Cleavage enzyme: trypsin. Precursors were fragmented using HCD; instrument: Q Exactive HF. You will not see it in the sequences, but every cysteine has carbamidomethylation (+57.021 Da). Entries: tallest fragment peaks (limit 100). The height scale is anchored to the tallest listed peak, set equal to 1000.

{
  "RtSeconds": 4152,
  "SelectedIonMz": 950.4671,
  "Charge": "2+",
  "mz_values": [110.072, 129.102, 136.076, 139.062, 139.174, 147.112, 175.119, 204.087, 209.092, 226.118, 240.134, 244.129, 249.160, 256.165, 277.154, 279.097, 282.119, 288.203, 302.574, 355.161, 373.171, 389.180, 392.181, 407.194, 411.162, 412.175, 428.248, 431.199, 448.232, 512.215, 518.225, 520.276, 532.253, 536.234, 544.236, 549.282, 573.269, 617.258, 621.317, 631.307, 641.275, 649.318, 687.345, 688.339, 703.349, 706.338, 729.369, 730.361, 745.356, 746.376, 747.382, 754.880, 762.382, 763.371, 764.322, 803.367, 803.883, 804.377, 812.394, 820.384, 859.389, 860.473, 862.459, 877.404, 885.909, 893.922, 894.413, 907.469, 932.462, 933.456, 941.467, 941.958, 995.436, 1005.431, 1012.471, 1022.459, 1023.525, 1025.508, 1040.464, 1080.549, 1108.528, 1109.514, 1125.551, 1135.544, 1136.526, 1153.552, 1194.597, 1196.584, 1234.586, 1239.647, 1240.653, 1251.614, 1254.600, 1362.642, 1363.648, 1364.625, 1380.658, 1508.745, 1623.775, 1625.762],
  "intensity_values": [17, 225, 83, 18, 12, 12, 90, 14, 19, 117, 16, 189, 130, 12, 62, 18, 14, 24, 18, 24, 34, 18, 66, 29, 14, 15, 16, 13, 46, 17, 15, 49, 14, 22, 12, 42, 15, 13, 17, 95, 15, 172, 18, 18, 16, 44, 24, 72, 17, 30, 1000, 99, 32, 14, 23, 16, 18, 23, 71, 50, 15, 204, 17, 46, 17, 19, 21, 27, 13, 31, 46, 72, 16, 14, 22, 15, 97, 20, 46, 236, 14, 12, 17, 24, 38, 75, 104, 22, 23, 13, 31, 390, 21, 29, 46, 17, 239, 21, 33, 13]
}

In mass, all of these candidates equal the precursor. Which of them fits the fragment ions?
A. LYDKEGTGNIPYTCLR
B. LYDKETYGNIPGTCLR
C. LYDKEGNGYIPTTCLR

Choice C (LYDKEGNGYIPTTCLR).

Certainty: almost certain, 99%
Marked peaks:
136.076 → imm. Y
175.119 → y1
244.129 → internal-DK
249.160 → a2
277.154 → b2
279.097 → internal-YD
288.203 → y2
355.161 → internal-DKE-H2O
373.171 → internal-DKE
392.181 → b3
407.194 → internal-YDK
448.232 → y3
520.276 → b4
532.253 → y4-NH3
536.234 → internal-YDKE
549.282 → y4
573.269 → internal-PTTCL
631.307 → b5-H2O
649.318 → b5
706.338 → b6
729.369 → y6-H2O
730.361 → y6-NH3
747.382 → y6
754.880 → y13++
803.883 → y14-NH3++
812.394 → y14++
820.384 → b7
859.389 → b8-H2O
860.473 → y7
877.404 → b8
893.922 → y15++
941.467 → precursor-H2O++
941.958 → precursor-NH3++
1012.471 → a9
1022.459 → b9-H2O
1023.525 → y8
1040.464 → b9
1080.549 → y9
1125.551 → a10
1135.544 → b10-H2O
1136.526 → b10-NH3
1153.552 → b10
1194.597 → y10
1234.586 → y11-NH3
1251.614 → y11
1362.642 → y12-H2O
1363.648 → y12-H2O 13C
1380.658 → y12
1508.745 → y13
1623.775 → y14